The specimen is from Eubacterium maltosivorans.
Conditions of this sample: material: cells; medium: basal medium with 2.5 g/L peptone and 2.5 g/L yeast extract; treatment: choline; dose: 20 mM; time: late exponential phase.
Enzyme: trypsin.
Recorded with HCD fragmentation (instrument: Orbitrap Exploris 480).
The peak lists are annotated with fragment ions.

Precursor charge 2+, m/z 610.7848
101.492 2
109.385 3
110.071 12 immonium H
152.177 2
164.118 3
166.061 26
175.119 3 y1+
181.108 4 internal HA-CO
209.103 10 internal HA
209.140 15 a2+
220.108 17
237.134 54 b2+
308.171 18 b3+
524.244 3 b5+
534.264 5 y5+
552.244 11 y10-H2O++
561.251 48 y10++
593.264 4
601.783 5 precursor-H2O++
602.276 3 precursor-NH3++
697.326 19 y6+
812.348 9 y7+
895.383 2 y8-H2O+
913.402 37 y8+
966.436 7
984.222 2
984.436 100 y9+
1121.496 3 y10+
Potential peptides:
1. VHATDYSNASR [99%]
Modified residues: none
Calculated monoisotopic mass: 1219.5582 Da
Intensity explained: 84%
Bonds covered: 7 of 10
Protein match: Glycerol kinase (glpK, A0A4P9C9B7)
Location: 179-189
Species: Eubacterium maltosivorans
Precursor neutral mass: 1219.555 Da
Stretches of unproven order: S7-S10